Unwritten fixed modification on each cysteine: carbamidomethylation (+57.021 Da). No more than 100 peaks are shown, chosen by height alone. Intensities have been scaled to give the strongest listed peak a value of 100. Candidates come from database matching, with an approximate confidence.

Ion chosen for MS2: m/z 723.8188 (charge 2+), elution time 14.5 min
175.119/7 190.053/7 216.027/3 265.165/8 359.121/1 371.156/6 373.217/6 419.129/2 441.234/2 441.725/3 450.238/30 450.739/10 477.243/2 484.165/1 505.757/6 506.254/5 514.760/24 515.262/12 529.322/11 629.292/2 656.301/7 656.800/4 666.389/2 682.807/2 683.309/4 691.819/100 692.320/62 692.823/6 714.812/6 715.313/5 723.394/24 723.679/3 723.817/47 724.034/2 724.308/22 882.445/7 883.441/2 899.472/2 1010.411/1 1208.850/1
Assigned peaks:
mz,ion
175.119,y1
373.217,y3
529.322,y4
899.472,y8
450.238,y8++
514.760,y9++
629.292,y11++
190.053,b1
419.129,b3
882.445,y8-NH3
441.234,y8-H2O++
441.725,y8-NH3++
505.757,y9-H2O++
484.165,b4-CH4SO
1010.411,b9-CH4SO
691.819,precursor-CH4SO++
714.812,precursor-H2O++
723.817,precursor++
359.121,int NDE
371.156,int PGTD
450.739,y8++ 13C
506.254,y9-H2O++ 13C
515.262,y9++ 13C
692.320,precursor-CH4SO++ 13C
692.823,precursor-CH4SO++ 13C2
715.313,precursor-H2O++ 13C
883.441,y8-NH3 13C
Call: [Acetyl]-M[Oxidation]NDEPGTDRPTR
Probability: 0.99
PTMs: acetylation on the N-terminus and oxidation on M1 | Formula: C56H91N19O24S | Explained intensity: 82% | Cleavages seen: 6 of 11 | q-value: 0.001 | From protein: Secreted protein (FRAAL1879, Q0RPK2) | Taxon: Frankia alni | Neutral mass: 1445.623 Da

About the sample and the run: The sample under study is from Frankia alni ACN14a. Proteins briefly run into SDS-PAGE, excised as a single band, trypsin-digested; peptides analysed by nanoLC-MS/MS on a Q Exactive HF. Proteins were digested with trypsin.